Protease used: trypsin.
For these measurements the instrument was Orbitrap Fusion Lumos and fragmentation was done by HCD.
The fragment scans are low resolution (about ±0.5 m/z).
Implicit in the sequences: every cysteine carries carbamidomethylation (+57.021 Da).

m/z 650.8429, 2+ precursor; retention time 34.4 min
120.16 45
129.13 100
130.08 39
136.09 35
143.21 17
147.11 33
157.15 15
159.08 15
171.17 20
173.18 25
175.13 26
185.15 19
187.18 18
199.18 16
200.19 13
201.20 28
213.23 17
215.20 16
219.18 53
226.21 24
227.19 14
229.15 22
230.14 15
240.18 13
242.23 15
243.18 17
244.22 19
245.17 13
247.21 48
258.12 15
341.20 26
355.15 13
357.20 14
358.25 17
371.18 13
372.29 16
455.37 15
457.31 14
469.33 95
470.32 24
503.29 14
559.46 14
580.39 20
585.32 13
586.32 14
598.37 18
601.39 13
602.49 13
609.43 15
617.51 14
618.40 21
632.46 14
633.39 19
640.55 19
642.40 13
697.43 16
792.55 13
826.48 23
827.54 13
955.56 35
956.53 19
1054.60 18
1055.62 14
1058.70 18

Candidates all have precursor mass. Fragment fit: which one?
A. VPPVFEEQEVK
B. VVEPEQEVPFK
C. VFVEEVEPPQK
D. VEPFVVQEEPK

Choice C (VFVEEVEPPQK).

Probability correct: 0.99
Peak assignments: 147.11 is y_1+ +K; 372.29 is y_3+ +PQ; 469.33 is y_4+ +P; 598.37 is y_5+ +E; 697.43 is y_6+ +V; 826.48 is y_7+ +E; 955.56 is y_8+ +E; 1054.60 is y_9+ +V; 601.39 is y_10++ +F; 247.21 is b_2+ +VF; 129.13 is y_1-H2O+; 580.39 is y_5-H2O+; 229.15 is b_2-H2O+; 457.31 is b_4-H2O+; 586.32 is b_5-H2O+; 219.18 is a_2+; 120.16 is immonium F; 470.32 is y_4+ iso1; 827.54 is y_7+ iso1; 956.53 is y_8+ iso1; 1055.62 is y_9+ iso1